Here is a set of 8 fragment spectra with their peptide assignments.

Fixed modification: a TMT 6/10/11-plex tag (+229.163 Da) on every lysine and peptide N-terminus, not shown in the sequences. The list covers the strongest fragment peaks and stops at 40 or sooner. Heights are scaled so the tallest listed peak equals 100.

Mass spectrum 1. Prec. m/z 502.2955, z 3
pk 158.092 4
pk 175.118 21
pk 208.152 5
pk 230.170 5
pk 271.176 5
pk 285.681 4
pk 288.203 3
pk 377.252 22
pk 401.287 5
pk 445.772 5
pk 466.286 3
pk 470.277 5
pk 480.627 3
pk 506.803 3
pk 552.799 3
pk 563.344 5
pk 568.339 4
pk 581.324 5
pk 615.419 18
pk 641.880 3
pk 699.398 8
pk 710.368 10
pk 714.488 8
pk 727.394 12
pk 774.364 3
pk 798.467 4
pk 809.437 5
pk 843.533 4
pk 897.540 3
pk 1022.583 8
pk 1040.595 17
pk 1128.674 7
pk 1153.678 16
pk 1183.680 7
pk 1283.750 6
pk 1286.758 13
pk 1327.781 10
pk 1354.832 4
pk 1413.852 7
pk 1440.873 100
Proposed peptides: {"M[Oxidation]REEVITLIR": "99%"}
Modified residues: oxidation on M1
Elemental formula: C62[13C]4H118N17[15N]O19S
Calculated mass: 1503.8646 Da
What each peak is:
pk 158.092 4 (y1-NH3)
pk 175.118 21 (y1)
pk 208.152 5 (?)
pk 230.170 5 (tag ion)
pk 271.176 5 (y2-NH3)
pk 285.681 4 (?)
pk 288.203 3 (y2)
pk 377.252 22 (?)
pk 401.287 5 (y3)
pk 445.772 5 (?)
pk 466.286 3 (?)
pk 470.277 5 (?)
pk 480.627 3 (?)
pk 506.803 3 (?)
pk 552.799 3 (b7++)
pk 563.344 5 (?)
pk 568.339 4 (?)
pk 581.324 5 (?)
pk 615.419 18 (y5)
pk 641.880 3 (?)
pk 699.398 8 (?)
pk 710.368 10 (?)
pk 714.488 8 (y6)
pk 727.394 12 (b4-CH4SO)
pk 774.364 3 (b4-NH3)
pk 798.467 4 (?)
pk 809.437 5 (?)
pk 843.533 4 (y7)
pk 897.540 3 (?)
pk 1022.583 8 (?)
pk 1040.595 17 (b7-CH4SO)
pk 1128.674 7 (y9)
pk 1153.678 16 (b8-CH4SO)
pk 1183.680 7 (?)
pk 1283.750 6 (?)
pk 1286.758 13 (?)
pk 1327.781 10 (?)
pk 1354.832 4 (?)
pk 1413.852 7 (?)
pk 1440.873 100 (?)

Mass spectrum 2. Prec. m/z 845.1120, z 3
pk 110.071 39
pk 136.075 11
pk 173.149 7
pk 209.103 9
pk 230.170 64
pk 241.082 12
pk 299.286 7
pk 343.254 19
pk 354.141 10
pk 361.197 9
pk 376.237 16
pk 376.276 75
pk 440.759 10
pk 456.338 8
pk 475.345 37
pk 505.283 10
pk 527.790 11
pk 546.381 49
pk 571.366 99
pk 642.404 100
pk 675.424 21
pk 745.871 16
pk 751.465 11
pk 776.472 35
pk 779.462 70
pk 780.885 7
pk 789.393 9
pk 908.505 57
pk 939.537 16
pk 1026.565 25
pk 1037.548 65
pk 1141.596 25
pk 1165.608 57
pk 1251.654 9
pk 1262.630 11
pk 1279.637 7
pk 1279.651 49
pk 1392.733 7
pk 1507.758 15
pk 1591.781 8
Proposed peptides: {"LLDAHEEQNIDSYTEAVK": "99%"}
Modified residues: only the fixed ones
Elemental formula: C105[13C]8H179N25[15N]2O38
Calculated mass: 2532.3113 Da
What each peak is:
pk 110.071 39 (imm H)
pk 136.075 11 (imm Y)
pk 173.149 7 (?)
pk 209.103 9 (int. AH)
pk 230.170 64 (tag ion)
pk 241.082 12 (?)
pk 299.286 7 (?)
pk 343.254 19 (b1)
pk 354.141 10 (?)
pk 361.197 9 (?)
pk 376.237 16 (?)
pk 376.276 75 (y1)
pk 440.759 10 (?)
pk 456.338 8 (b2)
pk 475.345 37 (y2)
pk 505.283 10 (?)
pk 527.790 11 (?)
pk 546.381 49 (y3)
pk 571.366 99 (b3)
pk 642.404 100 (b4)
pk 675.424 21 (y4)
pk 745.871 16 (b11-NH3++)
pk 751.465 11 (a5)
pk 776.472 35 (y5)
pk 779.462 70 (b5)
pk 780.885 7 (?)
pk 789.393 9 (b12-NH3++)
pk 908.505 57 (b6)
pk 939.537 16 (y6)
pk 1026.565 25 (y7)
pk 1037.548 65 (b7)
pk 1141.596 25 (y8)
pk 1165.608 57 (b8)
pk 1251.654 9 (a9)
pk 1262.630 11 (b9-NH3)
pk 1279.637 7 (?)
pk 1279.651 49 (b9)
pk 1392.733 7 (b10)
pk 1507.758 15 (b11)
pk 1591.781 8 (?)

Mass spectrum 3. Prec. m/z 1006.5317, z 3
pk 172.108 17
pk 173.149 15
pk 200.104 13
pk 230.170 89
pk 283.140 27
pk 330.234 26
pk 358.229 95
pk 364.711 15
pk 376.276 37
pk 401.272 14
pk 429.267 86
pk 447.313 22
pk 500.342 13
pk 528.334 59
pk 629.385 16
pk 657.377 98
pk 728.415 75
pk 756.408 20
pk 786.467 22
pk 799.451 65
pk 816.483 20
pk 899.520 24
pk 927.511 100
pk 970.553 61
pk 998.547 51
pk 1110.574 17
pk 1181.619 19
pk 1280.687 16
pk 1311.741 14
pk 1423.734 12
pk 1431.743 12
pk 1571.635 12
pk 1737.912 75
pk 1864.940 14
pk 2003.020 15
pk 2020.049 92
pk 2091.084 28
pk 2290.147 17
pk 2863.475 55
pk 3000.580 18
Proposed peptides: {"QAVEAAQAPGQPEAGAGREPSGPGQAK": "99%"}
Modified residues: only the fixed ones
Elemental formula: C122[13C]8H211N37[15N]2O43
Calculated mass: 3016.5732 Da
What each peak is:
pk 172.108 17 (int. AQ-CO)
pk 173.149 15 (?)
pk 200.104 13 (int. AQ)
pk 230.170 89 (tag ion)
pk 283.140 27 (int. PGQ)
pk 330.234 26 (a1)
pk 358.229 95 (b1)
pk 364.711 15 (?)
pk 376.276 37 (y1)
pk 401.272 14 (a2)
pk 429.267 86 (b2)
pk 447.313 22 (y2)
pk 500.342 13 (a3)
pk 528.334 59 (b3)
pk 629.385 16 (a4)
pk 657.377 98 (b4)
pk 728.415 75 (b5)
pk 756.408 20 (y14++)
pk 786.467 22 (y6)
pk 799.451 65 (b6)
pk 816.483 20 (?)
pk 899.520 24 (a7)
pk 927.511 100 (b7)
pk 970.553 61 (y8)
pk 998.547 51 (b8)
pk 1110.574 17 (?)
pk 1181.619 19 (?)
pk 1280.687 16 (b11)
pk 1311.741 14 (?)
pk 1423.734 12 (?)
pk 1431.743 12 (?)
pk 1571.635 12 (?)
pk 1737.912 75 (y16)
pk 1864.940 14 (?)
pk 2003.020 15 (y19-NH3)
pk 2020.049 92 (y19)
pk 2091.084 28 (y20)
pk 2290.147 17 (?)
pk 2863.475 55 (?)
pk 3000.580 18 (?)

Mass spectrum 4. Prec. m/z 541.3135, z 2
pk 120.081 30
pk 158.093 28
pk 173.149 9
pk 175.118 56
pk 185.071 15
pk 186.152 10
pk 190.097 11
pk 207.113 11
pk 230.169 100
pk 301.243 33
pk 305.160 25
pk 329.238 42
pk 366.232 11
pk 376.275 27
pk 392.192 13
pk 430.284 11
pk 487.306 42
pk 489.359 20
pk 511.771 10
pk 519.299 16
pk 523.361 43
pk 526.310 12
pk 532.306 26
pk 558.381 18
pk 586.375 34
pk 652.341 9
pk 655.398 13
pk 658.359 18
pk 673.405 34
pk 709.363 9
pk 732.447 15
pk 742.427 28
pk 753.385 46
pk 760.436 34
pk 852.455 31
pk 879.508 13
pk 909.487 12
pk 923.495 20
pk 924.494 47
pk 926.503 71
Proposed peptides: {"VTGVSSFR": "99%"}
Modified residues: only the fixed ones
Elemental formula: C45[13C]4H81N12[15N]O14
Calculated mass: 1080.6130 Da
What each peak is:
pk 120.081 30 (imm F)
pk 158.093 28 (y1-NH3)
pk 173.149 9 (?)
pk 175.118 56 (y1)
pk 185.071 15 (?)
pk 186.152 10 (?)
pk 190.097 11 (?)
pk 207.113 11 (?)
pk 230.169 100 (tag ion)
pk 301.243 33 (a1)
pk 305.160 25 (y2-NH3)
pk 329.238 42 (b1)
pk 366.232 11 (?)
pk 376.275 27 (?)
pk 392.192 13 (y3-NH3)
pk 430.284 11 (b2)
pk 487.306 42 (b3)
pk 489.359 20 (?)
pk 511.771 10 (?)
pk 519.299 16 (?)
pk 523.361 43 (?)
pk 526.310 12 (?)
pk 532.306 26 (precursor-H2O++)
pk 558.381 18 (a4)
pk 586.375 34 (b4)
pk 652.341 9 (y6)
pk 655.398 13 (b5-H2O)
pk 658.359 18 (?)
pk 673.405 34 (b5)
pk 709.363 9 (?)
pk 732.447 15 (a6)
pk 742.427 28 (b6-H2O)
pk 753.385 46 (y7)
pk 760.436 34 (b6)
pk 852.455 31 (?)
pk 879.508 13 (?)
pk 909.487 12 (?)
pk 923.495 20 (?)
pk 924.494 47 (?)
pk 926.503 71 (?)

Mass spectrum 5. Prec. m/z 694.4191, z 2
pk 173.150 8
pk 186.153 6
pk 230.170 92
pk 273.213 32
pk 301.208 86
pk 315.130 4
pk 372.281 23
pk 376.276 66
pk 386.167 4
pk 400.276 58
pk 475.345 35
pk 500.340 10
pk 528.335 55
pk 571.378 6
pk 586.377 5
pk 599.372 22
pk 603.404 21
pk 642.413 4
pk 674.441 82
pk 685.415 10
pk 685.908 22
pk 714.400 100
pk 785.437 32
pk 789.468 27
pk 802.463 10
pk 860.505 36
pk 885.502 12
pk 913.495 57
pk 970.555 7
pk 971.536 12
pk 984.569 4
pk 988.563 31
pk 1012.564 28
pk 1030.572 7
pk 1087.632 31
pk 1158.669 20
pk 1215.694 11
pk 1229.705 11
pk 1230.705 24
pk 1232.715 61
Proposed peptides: {"AVQADAQVK": "99%"}
Modified residues: only the fixed ones
Elemental formula: C55[13C]8H108N14[15N]2O18
Calculated mass: 1386.8237 Da
What each peak is:
pk 173.150 8 (?)
pk 186.153 6 (?)
pk 230.170 92 (tag ion)
pk 273.213 32 (a1)
pk 301.208 86 (b1)
pk 315.130 4 (int. QAD)
pk 372.281 23 (a2)
pk 376.276 66 (y1)
pk 386.167 4 (int. QADA)
pk 400.276 58 (b2)
pk 475.345 35 (y2)
pk 500.340 10 (a3)
pk 528.335 55 (b3)
pk 571.378 6 (a4)
pk 586.377 5 (y3-NH3)
pk 599.372 22 (b4)
pk 603.404 21 (y3)
pk 642.413 4 (?)
pk 674.441 82 (y4)
pk 685.415 10 (precursor-H2O++)
pk 685.908 22 (precursor-NH3++)
pk 714.400 100 (b5)
pk 785.437 32 (b6)
pk 789.468 27 (y5)
pk 802.463 10 (?)
pk 860.505 36 (y6)
pk 885.502 12 (a7)
pk 913.495 57 (b7)
pk 970.555 7 (y7-H2O)
pk 971.536 12 (y7-NH3)
pk 984.569 4 (a8)
pk 988.563 31 (y7)
pk 1012.564 28 (b8)
pk 1030.572 7 (?)
pk 1087.632 31 (y8)
pk 1158.669 20 (?)
pk 1215.694 11 (?)
pk 1229.705 11 (?)
pk 1230.705 24 (?)
pk 1232.715 61 (?)

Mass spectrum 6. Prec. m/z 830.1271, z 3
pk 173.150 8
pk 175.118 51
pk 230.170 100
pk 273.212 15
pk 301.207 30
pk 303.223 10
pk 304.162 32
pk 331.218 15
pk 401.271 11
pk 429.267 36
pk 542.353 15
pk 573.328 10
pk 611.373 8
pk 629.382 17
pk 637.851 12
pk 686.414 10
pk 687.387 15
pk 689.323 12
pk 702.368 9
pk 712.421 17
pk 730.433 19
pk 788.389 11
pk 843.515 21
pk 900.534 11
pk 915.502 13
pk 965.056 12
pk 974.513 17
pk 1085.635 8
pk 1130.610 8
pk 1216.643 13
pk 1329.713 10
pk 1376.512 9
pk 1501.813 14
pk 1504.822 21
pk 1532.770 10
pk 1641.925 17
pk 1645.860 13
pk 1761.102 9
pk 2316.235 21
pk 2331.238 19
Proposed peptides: {"AQLSTILEEEKVQQEER": "99%"}
Modified residues: only the fixed ones
Elemental formula: C101[13C]8H184N26[15N]2O37
Calculated mass: 2487.3586 Da
What each peak is:
pk 173.150 8 (?)
pk 175.118 51 (y1)
pk 230.170 100 (tag ion)
pk 273.212 15 (a1)
pk 301.207 30 (b1)
pk 303.223 10 (?)
pk 304.162 32 (y2)
pk 331.218 15 (?)
pk 401.271 11 (a2)
pk 429.267 36 (b2)
pk 542.353 15 (b3)
pk 573.328 10 (y7++)
pk 611.373 8 (b4-H2O)
pk 629.382 17 (b4)
pk 637.851 12 (y8++)
pk 686.414 10 (?)
pk 687.387 15 (?)
pk 689.323 12 (y5)
pk 702.368 9 (y9++)
pk 712.421 17 (b5-H2O)
pk 730.433 19 (b5)
pk 788.389 11 (y6)
pk 843.515 21 (b6)
pk 900.534 11 (b12++)
pk 915.502 13 (?)
pk 965.056 12 (?)
pk 974.513 17 (?)
pk 1085.635 8 (b8)
pk 1130.610 8 (?)
pk 1216.643 13 (?)
pk 1329.713 10 (?)
pk 1376.512 9 (?)
pk 1501.813 14 (?)
pk 1504.822 21 (?)
pk 1532.770 10 (y10)
pk 1641.925 17 (?)
pk 1645.860 13 (y11)
pk 1761.102 9 (?)
pk 2316.235 21 (?)
pk 2331.238 19 (?)

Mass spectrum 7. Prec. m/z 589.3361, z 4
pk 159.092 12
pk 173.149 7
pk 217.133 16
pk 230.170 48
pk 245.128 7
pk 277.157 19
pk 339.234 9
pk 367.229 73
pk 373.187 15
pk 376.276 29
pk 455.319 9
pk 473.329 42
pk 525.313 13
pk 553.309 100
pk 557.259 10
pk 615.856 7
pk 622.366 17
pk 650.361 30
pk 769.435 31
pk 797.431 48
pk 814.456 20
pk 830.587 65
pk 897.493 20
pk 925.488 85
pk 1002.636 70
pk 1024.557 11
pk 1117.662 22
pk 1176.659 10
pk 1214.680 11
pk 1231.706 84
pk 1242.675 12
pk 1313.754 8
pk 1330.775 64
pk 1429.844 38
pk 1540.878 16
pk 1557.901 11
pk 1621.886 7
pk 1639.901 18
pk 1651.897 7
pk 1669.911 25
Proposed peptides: {"HWPFQVVNDGDKPK": "99%"}
Modified residues: only the fixed ones
Elemental formula: C101[13C]12H171N24[15N]3O27
Calculated mass: 2353.3151 Da
What each peak is:
pk 159.092 12 (imm W)
pk 173.149 7 (?)
pk 217.133 16 (int. PF-CO)
pk 230.170 48 (tag ion)
pk 245.128 7 (int. PF)
pk 277.157 19 (b2++)
pk 339.234 9 (a1)
pk 367.229 73 (b1)
pk 373.187 15 (int. PFQ)
pk 376.276 29 (y1)
pk 455.319 9 (y2-H2O)
pk 473.329 42 (y2)
pk 525.313 13 (a2)
pk 553.309 100 (b2)
pk 557.259 10 (?)
pk 615.856 7 (?)
pk 622.366 17 (a3)
pk 650.361 30 (b3)
pk 769.435 31 (a4)
pk 797.431 48 (b4)
pk 814.456 20 (?)
pk 830.587 65 (y3)
pk 897.493 20 (a5)
pk 925.488 85 (b5)
pk 1002.636 70 (y5)
pk 1024.557 11 (b6)
pk 1117.662 22 (y6)
pk 1176.659 10 (?)
pk 1214.680 11 (y7-NH3)
pk 1231.706 84 (y7)
pk 1242.675 12 (?)
pk 1313.754 8 (y8-NH3)
pk 1330.775 64 (y8)
pk 1429.844 38 (y9)
pk 1540.878 16 (y10-NH3)
pk 1557.901 11 (y10)
pk 1621.886 7 (?)
pk 1639.901 18 (?)
pk 1651.897 7 (?)
pk 1669.911 25 (?)

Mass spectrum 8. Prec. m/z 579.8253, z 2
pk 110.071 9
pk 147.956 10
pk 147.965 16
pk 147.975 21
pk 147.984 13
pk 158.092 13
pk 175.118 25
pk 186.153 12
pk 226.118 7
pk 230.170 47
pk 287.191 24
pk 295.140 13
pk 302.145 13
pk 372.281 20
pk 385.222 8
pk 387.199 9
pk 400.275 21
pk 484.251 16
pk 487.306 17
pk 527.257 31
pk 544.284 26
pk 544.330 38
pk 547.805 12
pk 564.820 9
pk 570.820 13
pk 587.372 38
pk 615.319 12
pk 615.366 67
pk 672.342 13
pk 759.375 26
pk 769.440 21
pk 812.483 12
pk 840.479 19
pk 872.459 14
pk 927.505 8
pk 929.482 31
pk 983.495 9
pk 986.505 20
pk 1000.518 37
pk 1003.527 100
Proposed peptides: {"GLSGAPGASGR": "99%"}
Modified residues: only the fixed ones
Elemental formula: C45[13C]4H84N15[15N]O16
Calculated mass: 1157.6356 Da
What each peak is:
pk 110.071 9 (?)
pk 147.956 10 (?)
pk 147.965 16 (?)
pk 147.975 21 (?)
pk 147.984 13 (?)
pk 158.092 13 (y1-NH3)
pk 175.118 25 (y1)
pk 186.153 12 (?)
pk 226.118 7 (int. GAP)
pk 230.170 47 (tag ion)
pk 287.191 24 (b1)
pk 295.140 13 (?)
pk 302.145 13 (y3-NH3)
pk 372.281 20 (a2)
pk 385.222 8 (?)
pk 387.199 9 (?)
pk 400.275 21 (b2)
pk 484.251 16 (?)
pk 487.306 17 (b3)
pk 527.257 31 (y6-NH3)
pk 544.284 26 (y6)
pk 544.330 38 (b4)
pk 547.805 12 (?)
pk 564.820 9 (?)
pk 570.820 13 (precursor-H2O++)
pk 587.372 38 (a5)
pk 615.319 12 (y7)
pk 615.366 67 (b5)
pk 672.342 13 (y8)
pk 759.375 26 (y9)
pk 769.440 21 (b7)
pk 812.483 12 (a8)
pk 840.479 19 (b8)
pk 872.459 14 (y10)
pk 927.505 8 (b9)
pk 929.482 31 (?)
pk 983.495 9 (?)
pk 986.505 20 (?)
pk 1000.518 37 (?)
pk 1003.527 100 (?)

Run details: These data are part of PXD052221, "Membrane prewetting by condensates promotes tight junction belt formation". Species of origin: Canis lupus familiaris. Time-resolved APEX2 proximity proteomics of ZO-1 in MDCK-II cells after a calcium switch, to follow how tight junction composition changes during belt assembly. Samples are compared with the calcium-depleted state (time zero) using TMT10plex labelling. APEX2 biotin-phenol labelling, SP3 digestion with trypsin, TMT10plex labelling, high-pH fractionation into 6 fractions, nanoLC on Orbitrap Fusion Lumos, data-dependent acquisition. For digestion, trypsin was used. The instrument in this experiment was Orbitrap Fusion Lumos.